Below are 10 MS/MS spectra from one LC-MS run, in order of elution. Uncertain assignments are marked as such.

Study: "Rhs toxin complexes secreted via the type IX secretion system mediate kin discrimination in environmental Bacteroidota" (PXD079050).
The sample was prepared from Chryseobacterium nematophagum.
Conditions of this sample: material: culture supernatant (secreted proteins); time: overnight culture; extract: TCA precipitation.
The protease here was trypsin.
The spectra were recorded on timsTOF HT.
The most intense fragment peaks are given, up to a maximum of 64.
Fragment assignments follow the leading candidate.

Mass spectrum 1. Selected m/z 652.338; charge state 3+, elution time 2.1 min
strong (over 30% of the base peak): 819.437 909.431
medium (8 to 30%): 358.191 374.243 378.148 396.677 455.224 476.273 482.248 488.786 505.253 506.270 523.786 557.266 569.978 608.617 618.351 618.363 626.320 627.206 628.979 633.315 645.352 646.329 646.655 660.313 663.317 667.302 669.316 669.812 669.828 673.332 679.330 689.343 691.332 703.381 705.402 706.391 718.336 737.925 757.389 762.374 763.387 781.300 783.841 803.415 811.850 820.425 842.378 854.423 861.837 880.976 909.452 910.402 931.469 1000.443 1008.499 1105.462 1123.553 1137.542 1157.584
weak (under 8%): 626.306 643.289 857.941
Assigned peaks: 374.243 y3; 455.224 b8^2; 523.786 y9^2; 618.363 y5; 646.329 p-H2O^3; 646.655 p-NH3^3; 660.313 b12-H2O^2; 667.302 b6; 669.316 b12^2; 669.812 b12^2 iso1; 705.402 y6; 762.374 b7-H2O; 819.437 y7; 909.431 b8; 1008.499 b9; 1157.584 y10-H2O
Proposed sequence: AIHEESIEVQNSIMINK [fairly confident]
Modified residues: none
Observed mass: 1953.992 Da
Order taken from the database: A1-S6, I7-E8, I13-M14, I15-K17

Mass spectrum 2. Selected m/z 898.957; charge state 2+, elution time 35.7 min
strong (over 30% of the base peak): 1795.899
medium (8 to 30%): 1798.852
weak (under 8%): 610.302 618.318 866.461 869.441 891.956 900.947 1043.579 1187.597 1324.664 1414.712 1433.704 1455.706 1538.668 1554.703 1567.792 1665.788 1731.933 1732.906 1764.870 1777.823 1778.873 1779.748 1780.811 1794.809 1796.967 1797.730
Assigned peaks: 610.302 b5; 618.318 y6; 1187.597 y12; 1324.664 y13; 1455.706 y14; 1665.788 y16-H2O
Proposed sequence: LVEMHGAENVVASGLDR [fairly confident]
Modified residues: none
Observed mass: 1795.899 Da
Order taken from the database: L1-E3, G6-V11, A12-R17

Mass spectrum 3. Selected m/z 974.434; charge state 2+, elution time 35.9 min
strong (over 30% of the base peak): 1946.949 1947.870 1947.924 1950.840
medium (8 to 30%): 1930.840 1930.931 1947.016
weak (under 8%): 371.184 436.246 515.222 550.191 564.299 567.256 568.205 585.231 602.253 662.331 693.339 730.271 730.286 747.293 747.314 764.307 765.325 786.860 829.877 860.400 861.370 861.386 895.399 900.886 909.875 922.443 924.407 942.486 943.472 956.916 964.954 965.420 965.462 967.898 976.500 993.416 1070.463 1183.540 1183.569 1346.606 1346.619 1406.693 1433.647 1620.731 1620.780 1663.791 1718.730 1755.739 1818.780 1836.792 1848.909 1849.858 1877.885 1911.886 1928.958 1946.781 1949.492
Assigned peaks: 436.246 y4; 515.222 b5; 564.299 y5; 585.231 b6-NH3; 602.253 b6; 693.339 y6; 747.314 b7-H2O; 765.325 b7; 829.877 y14-NH3^2; 860.400 b8-H2O; 861.370 b8-NH3; 895.399 y15^2; 965.420 p-H2O^2; 993.416 b9; 1070.463 y9; 1183.540 y10; 1346.606 y11; 1433.647 y12; 1947.870 p
Proposed sequence: GTNNQSYIDDFEQTTSK [confident]
Modified residues: none
Protein match: Cell surface protein SprA (sprA, A0A3M7TB84)
Protein positions: 806-822
Taxon: Chryseobacterium nematophagum
Observed mass: 1946.853 Da
Order taken from the database: G1-T2, N3-Q5, D10-F11, T14-K17

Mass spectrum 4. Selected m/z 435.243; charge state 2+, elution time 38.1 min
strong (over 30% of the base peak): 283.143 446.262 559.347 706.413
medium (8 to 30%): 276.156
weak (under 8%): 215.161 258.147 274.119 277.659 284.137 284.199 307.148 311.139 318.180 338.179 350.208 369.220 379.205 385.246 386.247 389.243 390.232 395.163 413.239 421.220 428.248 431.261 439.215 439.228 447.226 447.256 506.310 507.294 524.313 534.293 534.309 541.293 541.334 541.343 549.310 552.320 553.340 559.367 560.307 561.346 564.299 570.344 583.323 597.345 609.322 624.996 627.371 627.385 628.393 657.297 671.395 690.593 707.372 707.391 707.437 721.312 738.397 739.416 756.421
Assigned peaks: 258.147 y2-H2O; 276.156 y2; 283.143 a2; 284.199 LGL internal; 311.139 b2; 318.180 FLG internal; 389.243 y3; 413.239 LGLE internal; 428.248 y4-H2O; 446.262 y4; 541.334 y5-H2O; 559.347 y5; 706.413 y6
Proposed sequence: YFLGLEK [confident]
Modified residues: none
Observed mass: 868.471 Da
Order taken from the database: E6-K7

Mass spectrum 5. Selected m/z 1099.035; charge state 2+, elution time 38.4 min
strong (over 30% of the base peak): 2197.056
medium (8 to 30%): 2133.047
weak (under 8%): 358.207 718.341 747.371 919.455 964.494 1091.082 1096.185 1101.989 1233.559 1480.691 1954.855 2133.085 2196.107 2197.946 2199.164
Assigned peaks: 358.207 y4; 718.341 b6; 747.371 y7; 919.455 y9; 964.494 b8; 1233.559 y12; 2197.056 p
Proposed sequence: M(ox)KLDDVFVQADTAPEYPGGK [fairly confident]
Modified residues: oxidation on M1
Protein match: TonB C-terminal domain-containing protein (D1632_02500, A0A3M7LFH1)
Protein positions: 33-52
Taxon: Chryseobacterium nematophagum
Observed mass: 2196.055 Da
Order taken from the database: M1-V6, F7-V8, Q9-D11, T12-A13, P14-Y16, P17-K20

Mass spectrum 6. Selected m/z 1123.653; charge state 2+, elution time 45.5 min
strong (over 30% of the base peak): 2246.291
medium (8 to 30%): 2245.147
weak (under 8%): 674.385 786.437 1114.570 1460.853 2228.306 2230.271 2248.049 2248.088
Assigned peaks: 674.385 y6; 786.437 b7; 1460.853 y13; 2246.291 p
Proposed sequence: TKIENTVPLVVQHLQNIATK [tentative]
Observed mass: 2245.291 Da

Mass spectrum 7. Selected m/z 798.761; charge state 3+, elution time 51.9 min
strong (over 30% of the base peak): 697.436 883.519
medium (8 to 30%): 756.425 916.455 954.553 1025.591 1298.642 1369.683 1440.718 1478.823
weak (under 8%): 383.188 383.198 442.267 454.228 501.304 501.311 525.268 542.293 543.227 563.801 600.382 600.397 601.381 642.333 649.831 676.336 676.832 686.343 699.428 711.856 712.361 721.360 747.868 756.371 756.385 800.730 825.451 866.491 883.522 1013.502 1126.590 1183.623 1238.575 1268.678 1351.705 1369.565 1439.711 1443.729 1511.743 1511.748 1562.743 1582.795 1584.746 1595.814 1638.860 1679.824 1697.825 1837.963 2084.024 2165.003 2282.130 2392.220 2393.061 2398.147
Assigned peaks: 442.267 y8^2; 454.228 PLGDA internal; 501.311 y5; 525.268 b5-NH3; 542.293 b5; 563.801 b10^2; 600.382 y6; 649.831 b12^2; 676.336 b13-H2O^2; 676.832 b13-NH3^2; 697.436 y7; 711.856 b14-H2O^2; 712.361 b14-NH3^2; 747.868 b15-NH3^2; 756.385 b15^2; 756.425 b7; 866.491 y8-NH3; 883.519 y8; 916.455 b8; 954.553 y9; 1013.502 b9; 1025.591 y10; 1126.590 b10; 1183.623 b11; 1268.678 y13; 1298.642 b12; 1369.683 b13; 1440.718 b14; 1478.823 y15; 1511.748 b15; 1638.860 y16; 1679.824 b16-H2O; 1697.825 b16
Proposed sequence: KIEGNTIC(cam)PLGDAAAWPVAAAIR [confident]
Modified residues: carbamidomethylation on C8
Protein match: NADH-quinone oxidoreductase subunit F (nuoF, A0A3M7TES4)
Protein positions: 393-415
Taxon: Chryseobacterium nematophagum
Observed mass: 2393.261 Da
Order taken from the database: K1-N5, T6-I7, A19-R23

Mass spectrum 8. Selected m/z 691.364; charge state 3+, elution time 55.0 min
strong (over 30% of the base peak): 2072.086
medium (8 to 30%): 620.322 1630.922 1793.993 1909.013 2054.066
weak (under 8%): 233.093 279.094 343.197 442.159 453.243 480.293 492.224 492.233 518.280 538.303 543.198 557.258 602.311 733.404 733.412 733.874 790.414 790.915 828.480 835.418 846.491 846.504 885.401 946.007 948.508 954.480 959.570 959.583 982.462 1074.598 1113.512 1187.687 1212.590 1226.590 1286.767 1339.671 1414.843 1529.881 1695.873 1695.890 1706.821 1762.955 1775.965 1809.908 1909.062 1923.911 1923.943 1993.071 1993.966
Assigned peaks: 279.094 b2; 343.197 DKV internal; 442.159 b3; 480.293 y8^2; 492.233 y4; 543.198 b4; 557.258 b9^2; 602.311 y5-H2O; 620.322 y5; 733.412 y6; 828.480 y7-H2O; 846.491 y7; 885.401 b7; 946.007 y16-H2O^2; 954.480 b16-H2O^2; 959.583 y8; 1074.598 y9; 1113.512 b9; 1187.687 y10; 1226.590 b10; 1286.767 y11; 1339.671 b11; 1414.843 y12; 1529.881 y13; 1630.922 y14; 1695.890 b14; 1775.965 y15-H2O; 1793.993 y15; 1909.013 y16; 2072.086 p
Proposed sequence: YDYTDKVLDILLKDTEK [confident]
Modified residues: none
Protein match: OmpH family outer membrane protein (D1631_04800, A0A3M7TJK4)
Protein positions: 158-174
Taxon: Chryseobacterium nematophagum
Observed mass: 2071.070 Da
Order taken from the database: T15-K17

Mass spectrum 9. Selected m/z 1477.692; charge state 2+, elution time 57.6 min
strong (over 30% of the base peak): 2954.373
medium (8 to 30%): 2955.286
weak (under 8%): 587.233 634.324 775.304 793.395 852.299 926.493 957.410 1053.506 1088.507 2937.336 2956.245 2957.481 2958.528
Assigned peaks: 587.233 b5; 634.324 y6; 775.304 b7; 957.410 b9-H2O; 1053.506 y10; 1088.507 b10; 2954.373 p
Proposed sequence: NSQQEGMSIINPDMVSAVNFSAGGFEPK [tentative]
Observed mass: 2953.369 Da

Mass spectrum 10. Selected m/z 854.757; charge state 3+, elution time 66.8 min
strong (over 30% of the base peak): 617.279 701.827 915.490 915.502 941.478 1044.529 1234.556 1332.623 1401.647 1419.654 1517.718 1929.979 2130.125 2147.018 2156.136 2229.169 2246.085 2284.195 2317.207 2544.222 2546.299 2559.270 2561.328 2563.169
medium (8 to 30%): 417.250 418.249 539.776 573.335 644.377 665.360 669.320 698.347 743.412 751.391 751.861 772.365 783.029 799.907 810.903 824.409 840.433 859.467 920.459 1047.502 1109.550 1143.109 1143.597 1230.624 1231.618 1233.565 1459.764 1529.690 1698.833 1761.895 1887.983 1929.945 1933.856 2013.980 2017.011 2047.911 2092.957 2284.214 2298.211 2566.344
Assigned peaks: 417.250 y4; 617.279 b11^2; 665.360 y13^2; 701.827 b13-NH3^2; 772.365 b7; 915.490 y9; 1044.529 y10; 1047.502 b9; 1143.597 y11; 1230.624 y12; 1231.618 y12 iso1; 1233.565 b11; 1332.623 b12; 1401.647 b13-H2O; 1419.654 b13; 1933.856 b18; 2284.195 y22
Proposed sequence: YDSVHGIFQGEVSVEGNDLVVNGK [fairly confident]
Modified residues: none
Protein match: Glyceraldehyde-3-phosphate dehydrogenase (gap, A0A3M7L5I1)
Protein positions: 48-71
Taxon: Chryseobacterium nematophagum
Observed mass: 2561.249 Da
Order taken from the database: Y1-D2, S3-I7, F8-Q9, G10-E11, G16-D18, L19-V20, V21-K24